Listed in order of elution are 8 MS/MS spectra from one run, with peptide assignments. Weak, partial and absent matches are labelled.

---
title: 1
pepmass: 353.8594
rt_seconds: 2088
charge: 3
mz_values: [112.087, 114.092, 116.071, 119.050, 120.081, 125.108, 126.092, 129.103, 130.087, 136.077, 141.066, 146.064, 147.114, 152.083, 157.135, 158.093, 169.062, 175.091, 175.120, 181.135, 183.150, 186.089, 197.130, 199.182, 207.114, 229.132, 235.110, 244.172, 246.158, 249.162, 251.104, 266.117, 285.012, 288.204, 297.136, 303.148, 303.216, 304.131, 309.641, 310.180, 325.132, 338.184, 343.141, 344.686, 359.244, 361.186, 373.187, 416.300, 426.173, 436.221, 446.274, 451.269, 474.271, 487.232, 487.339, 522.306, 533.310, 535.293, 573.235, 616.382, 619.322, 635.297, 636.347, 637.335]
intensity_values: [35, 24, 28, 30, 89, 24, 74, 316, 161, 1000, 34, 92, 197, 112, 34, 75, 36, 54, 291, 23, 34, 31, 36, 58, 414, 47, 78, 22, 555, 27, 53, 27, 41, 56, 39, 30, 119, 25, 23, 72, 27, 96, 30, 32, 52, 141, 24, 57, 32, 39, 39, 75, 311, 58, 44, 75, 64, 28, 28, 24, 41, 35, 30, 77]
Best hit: (+42.01)-HYTEAIKR
How sure: 85%
Next best: other 15%
Error: +5.2 ppm; Cleavages seen: 6 of 7; Protein's organism: Bombyx mori
Peak labels: 112.087: imm R-NH3, 136.077: imm Y, 152.083: a1, 158.093: y1-NH3, 175.120: y1, 244.172: y4++, 303.216: y2, 325.132: b2-H2O, 343.141: b2, 416.300: y3, 487.339: y4, 573.235: b4, 616.382: y5

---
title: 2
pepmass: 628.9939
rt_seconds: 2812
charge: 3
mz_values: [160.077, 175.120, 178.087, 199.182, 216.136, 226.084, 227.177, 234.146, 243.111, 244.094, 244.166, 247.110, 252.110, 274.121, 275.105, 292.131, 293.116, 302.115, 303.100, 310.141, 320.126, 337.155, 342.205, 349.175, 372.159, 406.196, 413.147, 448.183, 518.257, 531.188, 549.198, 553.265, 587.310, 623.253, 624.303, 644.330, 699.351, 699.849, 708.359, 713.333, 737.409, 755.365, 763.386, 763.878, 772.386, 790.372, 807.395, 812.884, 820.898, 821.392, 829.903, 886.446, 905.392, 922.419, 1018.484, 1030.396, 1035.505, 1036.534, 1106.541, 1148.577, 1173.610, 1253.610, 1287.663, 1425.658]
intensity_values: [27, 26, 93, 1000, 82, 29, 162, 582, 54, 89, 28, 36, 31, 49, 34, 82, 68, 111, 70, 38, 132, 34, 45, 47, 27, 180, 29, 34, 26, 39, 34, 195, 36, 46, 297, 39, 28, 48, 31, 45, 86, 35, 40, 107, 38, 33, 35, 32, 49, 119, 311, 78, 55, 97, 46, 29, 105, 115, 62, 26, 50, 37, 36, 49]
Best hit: LIDQQNHNK(+57.02)IAFGDSK
How sure: 65%
Next best: LIDQQNH(+57.02)NKIAFGDSK 5%; other 30%
The peaks do not settle the modification site.
Peak labels, assuming the first: 199.182: a2, 216.136: y2-H2O, 227.177: b2, 234.146: y2, 243.111: internal QN, 244.094: internal DQ, 252.110: internal NH, 320.126: internal FGD, 342.205: b3, 349.175: y3, 406.196: y4, 553.265: y5, 587.310: y10++, 624.303: y6, 644.330: y11++, 699.351: y12-H2O++, 699.849: y12-NH3++, 708.359: y12++, 763.386: y13-H2O++, 763.878: y13-NH3++, 772.386: y13++, 820.898: y14-H2O++, 821.392: y14-NH3++, 829.903: y14++, 886.446: y15++, 1173.610: y10, 1287.663: y11

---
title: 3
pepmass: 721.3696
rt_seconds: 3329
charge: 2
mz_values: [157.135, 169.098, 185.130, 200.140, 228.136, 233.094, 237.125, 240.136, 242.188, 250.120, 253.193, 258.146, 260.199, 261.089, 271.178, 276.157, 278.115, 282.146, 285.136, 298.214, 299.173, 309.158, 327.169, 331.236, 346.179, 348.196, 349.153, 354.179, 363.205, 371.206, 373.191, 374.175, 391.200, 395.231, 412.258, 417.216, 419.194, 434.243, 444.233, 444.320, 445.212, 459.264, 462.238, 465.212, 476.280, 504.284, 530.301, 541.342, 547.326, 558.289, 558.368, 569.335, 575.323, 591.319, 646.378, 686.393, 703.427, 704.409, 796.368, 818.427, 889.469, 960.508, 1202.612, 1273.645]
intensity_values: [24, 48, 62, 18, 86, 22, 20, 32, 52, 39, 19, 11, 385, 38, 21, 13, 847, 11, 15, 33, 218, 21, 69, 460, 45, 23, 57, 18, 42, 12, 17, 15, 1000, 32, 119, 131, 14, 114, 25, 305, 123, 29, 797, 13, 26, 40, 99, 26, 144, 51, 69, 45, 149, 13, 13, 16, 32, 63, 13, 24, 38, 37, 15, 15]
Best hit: PAANQAAGDVASLEK
How sure: 90%
Next best: none close
Error: +2.6 ppm; Cleavages seen: 9 of 14
Peak labels: 169.098: b2, 240.136: b3, 258.146: y2-H2O, 276.157: y2, 354.179: b4, 465.212: b5-NH3, 476.280: y4, 646.378: y6, 796.368: b9, 818.427: y8, 889.469: y9, 960.508: y10, 1202.612: y12, 1273.645: y13

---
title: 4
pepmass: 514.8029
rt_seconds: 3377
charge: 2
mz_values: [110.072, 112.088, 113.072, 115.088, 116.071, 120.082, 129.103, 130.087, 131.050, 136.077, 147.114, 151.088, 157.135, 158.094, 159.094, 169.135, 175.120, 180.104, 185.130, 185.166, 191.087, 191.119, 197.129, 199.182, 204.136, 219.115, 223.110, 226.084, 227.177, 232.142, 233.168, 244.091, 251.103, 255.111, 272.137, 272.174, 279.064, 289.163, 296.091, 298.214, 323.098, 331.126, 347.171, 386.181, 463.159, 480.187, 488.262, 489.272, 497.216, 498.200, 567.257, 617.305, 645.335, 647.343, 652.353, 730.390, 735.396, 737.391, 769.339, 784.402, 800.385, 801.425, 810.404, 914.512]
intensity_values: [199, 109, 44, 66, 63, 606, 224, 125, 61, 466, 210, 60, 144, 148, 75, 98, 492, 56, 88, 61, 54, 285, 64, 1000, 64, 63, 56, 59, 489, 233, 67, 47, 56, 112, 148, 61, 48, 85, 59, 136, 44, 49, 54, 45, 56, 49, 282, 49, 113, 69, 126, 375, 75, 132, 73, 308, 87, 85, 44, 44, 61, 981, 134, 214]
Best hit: ILALEAQNR with an M+1 precursor
How sure: 99%
Next best: none close
Cleavages seen: 7 of 8
Peak labels: 112.088: imm R-NH3, 157.135: internal LA-CO, 158.094: y1-NH3, 175.120: y1, 185.130: internal LA, 199.182: a2, 227.177: b2, 272.137: y2-NH3, 289.163: y2, 298.214: b3, 488.262: y4, 617.305: y5, 730.390: y6, 784.402: y7-NH3, 801.425: y7, 914.512: y8

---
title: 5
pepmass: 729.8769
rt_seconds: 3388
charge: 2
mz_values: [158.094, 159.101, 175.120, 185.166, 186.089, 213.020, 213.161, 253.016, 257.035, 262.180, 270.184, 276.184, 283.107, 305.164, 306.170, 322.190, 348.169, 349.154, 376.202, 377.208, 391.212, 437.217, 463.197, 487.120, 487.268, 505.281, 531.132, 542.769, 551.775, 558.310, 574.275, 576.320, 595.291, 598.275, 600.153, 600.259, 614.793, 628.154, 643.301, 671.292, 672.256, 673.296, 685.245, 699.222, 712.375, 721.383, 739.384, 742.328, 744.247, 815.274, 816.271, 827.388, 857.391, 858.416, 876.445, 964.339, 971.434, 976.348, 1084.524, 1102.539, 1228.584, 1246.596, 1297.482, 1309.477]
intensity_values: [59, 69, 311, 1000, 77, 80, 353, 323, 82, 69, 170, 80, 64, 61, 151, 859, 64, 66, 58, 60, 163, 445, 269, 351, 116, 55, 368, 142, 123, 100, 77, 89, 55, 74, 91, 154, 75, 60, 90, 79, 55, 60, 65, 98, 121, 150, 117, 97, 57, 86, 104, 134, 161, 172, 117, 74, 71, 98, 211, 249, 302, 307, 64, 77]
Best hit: VIGSPEHYAW(+15.99)GVK
How sure: 40%
Next best: other 60%
Peak labels: 185.166: a2, 213.161: b2, 270.184: b3, 487.268: y4-H2O, 505.281: y4, 542.769: y9-H2O++, 551.775: y9++, 576.320: y5, 595.291: y10++, 614.793: y11-H2O++, 739.384: y6, 876.445: y7, 1084.524: y9-H2O, 1102.539: y9, 1228.584: y11-H2O, 1246.596: y11

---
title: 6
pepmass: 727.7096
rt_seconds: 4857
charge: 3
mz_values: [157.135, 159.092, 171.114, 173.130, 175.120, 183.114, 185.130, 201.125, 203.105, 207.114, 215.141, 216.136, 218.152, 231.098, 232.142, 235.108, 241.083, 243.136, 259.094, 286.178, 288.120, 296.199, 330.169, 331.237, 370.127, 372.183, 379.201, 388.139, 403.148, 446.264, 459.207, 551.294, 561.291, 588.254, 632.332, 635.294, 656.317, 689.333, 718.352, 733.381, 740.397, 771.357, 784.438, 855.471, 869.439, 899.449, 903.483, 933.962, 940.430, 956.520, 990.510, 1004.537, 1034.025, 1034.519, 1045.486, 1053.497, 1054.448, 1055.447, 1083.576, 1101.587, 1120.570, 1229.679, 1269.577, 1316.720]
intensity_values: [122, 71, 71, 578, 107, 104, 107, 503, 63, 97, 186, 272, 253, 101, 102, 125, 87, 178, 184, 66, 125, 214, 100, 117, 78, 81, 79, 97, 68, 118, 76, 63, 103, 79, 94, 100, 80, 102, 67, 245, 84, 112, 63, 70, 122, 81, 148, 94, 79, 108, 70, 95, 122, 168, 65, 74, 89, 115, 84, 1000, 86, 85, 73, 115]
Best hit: ISLEEEYSKPTGITADDIAK with an M+1 precursor
How sure: 99%
Next best: none close
Cleavages seen: 16 of 19
Peak labels: 157.135: internal IA-CO, 171.114: internal GI, 173.130: a2, 183.114: b2-H2O, 185.130: internal IA, 201.125: b2, 215.141: internal IT, 216.136: internal SK, 218.152: y2, 231.098: internal EE-CO, 241.083: internal EE-H2O, 243.136: internal LE, 259.094: internal EE, 286.178: internal ITA, 288.120: internal TAD, 296.199: b3-H2O, 330.169: internal SLE, 331.237: y3, 370.127: internal EEE-H2O, 372.183: internal LEE, 379.201: internal YSK, 388.139: internal EEE, 403.148: internal TADD, 446.264: y4, 551.294: y11++, 561.291: y5, 632.332: y6, 733.381: y7, 740.397: y14++, 869.439: y16++, 903.483: y9, 933.962: y17++, 990.510: y18++, 1004.537: y10, 1034.025: y19++, 1034.519: y19++ iso1, 1083.576: y11-H2O, 1101.587: y11, 1229.679: y12, 1316.720: y13

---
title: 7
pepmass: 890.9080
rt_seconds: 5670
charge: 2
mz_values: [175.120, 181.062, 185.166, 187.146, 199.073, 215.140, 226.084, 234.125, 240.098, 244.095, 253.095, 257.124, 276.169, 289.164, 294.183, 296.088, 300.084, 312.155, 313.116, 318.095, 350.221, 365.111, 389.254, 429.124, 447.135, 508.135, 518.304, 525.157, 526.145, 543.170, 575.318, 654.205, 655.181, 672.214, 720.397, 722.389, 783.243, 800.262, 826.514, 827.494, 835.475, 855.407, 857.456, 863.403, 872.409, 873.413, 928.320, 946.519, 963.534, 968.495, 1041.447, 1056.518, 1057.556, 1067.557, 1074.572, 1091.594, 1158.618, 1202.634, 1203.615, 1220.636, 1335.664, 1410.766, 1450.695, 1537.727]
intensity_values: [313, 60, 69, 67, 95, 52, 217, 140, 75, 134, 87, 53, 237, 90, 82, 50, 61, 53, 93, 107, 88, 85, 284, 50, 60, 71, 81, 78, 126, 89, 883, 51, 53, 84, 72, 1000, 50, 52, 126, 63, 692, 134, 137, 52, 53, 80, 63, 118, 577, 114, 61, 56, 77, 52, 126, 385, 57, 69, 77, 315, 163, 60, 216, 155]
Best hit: ENSN(+0.98)DEQQLFGELTR
How sure: 99%
Next best: none close
Error: +5.8 ppm; Cleavages seen: 12 of 14; Protein's organism: Bombyx mori
Peak labels: 175.120: y1, 187.146: internal LT-CO, 215.140: internal LT, 226.084: b2-H2O, 244.095: b2, 276.169: y2, 300.084: internal SN(+0.98)D-H2O, 313.116: b3-H2O, 318.095: internal SN(+0.98)D, 389.254: y3, 429.124: b4-NH3, 543.170: b5-H2O, 575.318: y5, 672.214: b6-H2O, 722.389: y6, 835.475: y7, 963.534: y8, 1074.572: y9-NH3, 1091.594: y9, 1202.634: y10-H2O, 1203.615: y10-NH3, 1220.636: y10, 1335.664: y11, 1450.695: y12, 1537.727: y13

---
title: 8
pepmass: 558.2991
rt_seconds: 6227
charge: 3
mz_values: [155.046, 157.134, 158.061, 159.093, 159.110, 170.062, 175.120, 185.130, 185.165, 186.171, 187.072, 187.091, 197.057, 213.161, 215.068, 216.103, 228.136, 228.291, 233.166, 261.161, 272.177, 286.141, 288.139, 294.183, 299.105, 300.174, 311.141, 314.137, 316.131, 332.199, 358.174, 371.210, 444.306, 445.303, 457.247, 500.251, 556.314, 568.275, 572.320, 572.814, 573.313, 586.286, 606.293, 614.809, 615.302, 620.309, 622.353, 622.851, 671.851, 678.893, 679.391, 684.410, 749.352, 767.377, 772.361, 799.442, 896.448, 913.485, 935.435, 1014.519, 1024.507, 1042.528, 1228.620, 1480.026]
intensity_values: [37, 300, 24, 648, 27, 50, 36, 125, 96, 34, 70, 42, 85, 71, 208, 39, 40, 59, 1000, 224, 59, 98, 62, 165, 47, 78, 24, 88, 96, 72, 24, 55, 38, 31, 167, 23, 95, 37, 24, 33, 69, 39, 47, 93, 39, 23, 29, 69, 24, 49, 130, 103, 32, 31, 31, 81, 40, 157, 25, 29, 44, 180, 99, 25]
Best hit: FIALWENN(+0.98)KVYFK
How sure: 95%
Next best: none close
Error: +5.6 ppm; Cleavages seen: 10 of 12
Peak labels: 157.134: internal IA-CO, 159.093: imm W, 185.130: internal IA, 233.166: a2, 261.161: b2, 272.177: internal LW-CO, 294.183: y2, 300.174: internal LW, 311.141: internal YF, 316.131: internal WE, 332.199: b3, 358.174: internal NN(+0.98)K, 371.210: internal ALW, 457.247: y3, 500.251: internal ALWE, 556.314: y4, 606.293: y9-NH3++, 614.809: y9++, 684.410: y5, 799.442: y6, 896.448: y7-NH3, 913.485: y7, 1024.507: y8-H2O, 1042.528: y8, 1228.620: y9

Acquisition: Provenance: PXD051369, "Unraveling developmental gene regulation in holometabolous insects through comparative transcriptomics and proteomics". The sample originates from Bombyx mori. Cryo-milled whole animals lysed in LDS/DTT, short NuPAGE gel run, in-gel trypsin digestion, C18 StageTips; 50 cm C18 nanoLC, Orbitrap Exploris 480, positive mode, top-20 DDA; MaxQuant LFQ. Recorded for this sample: material: whole animal; time: egg, freshly laid (white); stage: egg. Peptides were produced with trypsin as the protease. The peptide ions were fragmented by HCD; the mass spectrometer was Orbitrap Exploris 480.